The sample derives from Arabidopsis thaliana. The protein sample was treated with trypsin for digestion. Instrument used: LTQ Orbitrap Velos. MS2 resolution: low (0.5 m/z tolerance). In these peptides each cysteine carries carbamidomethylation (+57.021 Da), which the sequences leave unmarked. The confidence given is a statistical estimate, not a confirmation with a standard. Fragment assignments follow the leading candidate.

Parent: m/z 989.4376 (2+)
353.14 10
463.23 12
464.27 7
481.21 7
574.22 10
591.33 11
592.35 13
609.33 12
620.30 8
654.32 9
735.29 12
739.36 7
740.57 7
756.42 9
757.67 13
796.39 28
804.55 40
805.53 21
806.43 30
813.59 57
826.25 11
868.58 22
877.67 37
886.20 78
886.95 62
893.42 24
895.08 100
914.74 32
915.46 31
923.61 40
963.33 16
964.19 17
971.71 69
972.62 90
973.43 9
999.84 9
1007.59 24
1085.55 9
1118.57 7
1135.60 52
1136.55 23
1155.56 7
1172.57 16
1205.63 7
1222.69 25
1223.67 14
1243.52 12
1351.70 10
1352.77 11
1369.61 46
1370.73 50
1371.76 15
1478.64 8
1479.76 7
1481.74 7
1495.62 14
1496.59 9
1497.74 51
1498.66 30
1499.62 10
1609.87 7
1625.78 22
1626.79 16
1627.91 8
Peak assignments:
| m/z | ion |
|---|---|
| 353.14 | y3 |
| 481.21 | y4 |
| 609.33 | y5 |
| 756.42 | y6 |
| 971.71 | y8 |
| 1085.55 | y9 |
| 1172.57 | y10 |
| 1243.52 | y11 |
| 1495.62 | y13 |
| 620.30 | b6 |
| 735.29 | b7 |
| 806.43 | b8 |
| 893.42 | b9 |
| 1007.59 | b10 |
| 1135.60 | b11 |
| 1222.69 | b12 |
| 1369.61 | b13 |
| 1497.74 | b14 |
| 1625.78 | b15 |
| 813.59 | b15^2 |
| 895.08 | b16^2 |
| 923.61 | b17^2 |
| 463.23 | y4-H2O |
| 591.33 | y5-H2O |
| 826.25 | y7-NH3 |
| 1155.56 | y10-NH3 |
| 1478.64 | y13-NH3 |
| 1118.57 | b11-NH3 |
| 1205.63 | b12-NH3 |
| 1351.70 | b13-H2O |
| 1352.77 | b13-NH3 |
| 592.35 | a6 or y5-NH3 |
| 1136.55 | b11 M+1 |
| 1223.67 | b12 M+1 |
| 1496.59 | y13 M+1 |
| 1498.66 | b14 M+1 |
| 1626.79 | b15 M+1 |
Match: GPQTVHDASNQSFQQYGN [secure]
PTMs: none
Chemical formula: C83H120N26O31
Monoisotopic mass: 1976.8613 Da
Share of listed intensity explained: 56%
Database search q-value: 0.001
Termini: one end was not made by the enzyme
Order not shown by the fragments: G1-V5